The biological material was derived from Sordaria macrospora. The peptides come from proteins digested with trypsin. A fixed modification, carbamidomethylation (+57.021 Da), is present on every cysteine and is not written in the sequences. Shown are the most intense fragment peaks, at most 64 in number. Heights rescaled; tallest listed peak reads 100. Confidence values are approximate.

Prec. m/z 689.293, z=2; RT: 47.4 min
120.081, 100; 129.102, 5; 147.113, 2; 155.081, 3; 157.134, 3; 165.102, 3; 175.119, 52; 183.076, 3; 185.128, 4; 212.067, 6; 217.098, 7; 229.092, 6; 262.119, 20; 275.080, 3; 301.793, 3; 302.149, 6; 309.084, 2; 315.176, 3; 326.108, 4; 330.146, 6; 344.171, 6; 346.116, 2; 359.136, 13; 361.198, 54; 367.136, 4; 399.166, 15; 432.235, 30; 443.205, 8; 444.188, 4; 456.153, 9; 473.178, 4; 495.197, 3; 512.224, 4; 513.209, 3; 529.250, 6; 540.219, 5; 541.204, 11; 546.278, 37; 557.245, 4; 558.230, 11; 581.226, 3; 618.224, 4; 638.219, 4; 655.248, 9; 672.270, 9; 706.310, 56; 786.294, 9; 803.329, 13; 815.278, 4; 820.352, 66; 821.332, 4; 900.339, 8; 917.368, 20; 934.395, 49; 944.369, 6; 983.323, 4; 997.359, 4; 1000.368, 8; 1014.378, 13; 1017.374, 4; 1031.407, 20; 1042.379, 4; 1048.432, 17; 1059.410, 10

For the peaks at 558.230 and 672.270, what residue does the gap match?
Here the gap is 114.040, a match for asparagine (N) with its residue mass of 114.043.

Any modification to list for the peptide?
Yes, modified as follows: cyclisation to pyroglutamate on the N-terminus.

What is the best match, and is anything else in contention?
[-17.0265]-QAFNNNCNAWR, probability 99%

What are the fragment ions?
120.08: imm. F, 820.35: y6, 706.31: y5, 361.20: y2, 175.12: y1, 934.40: y7, 546.28: y4, 432.24: y3, 1031.41: y8-NH3, 917.37: y7-NH3, 262.12: int FN, 1048.43: y8, 803.33: y6-NH3, 558.23: b5, 541.20: b5-NH3, 672.27: b6, 655.25: b6-NH3, 330.15: b3, 302.15: a3, 529.25: y4-NH3, 344.17: y2-NH3, 229.09: int NN, 540.22: b5-H2O, 1017.37: b9, 815.28: b7-NH3, 444.19: b4, 155.08: a2, 275.08: int NC, 183.08: b2, 346.12: int CNA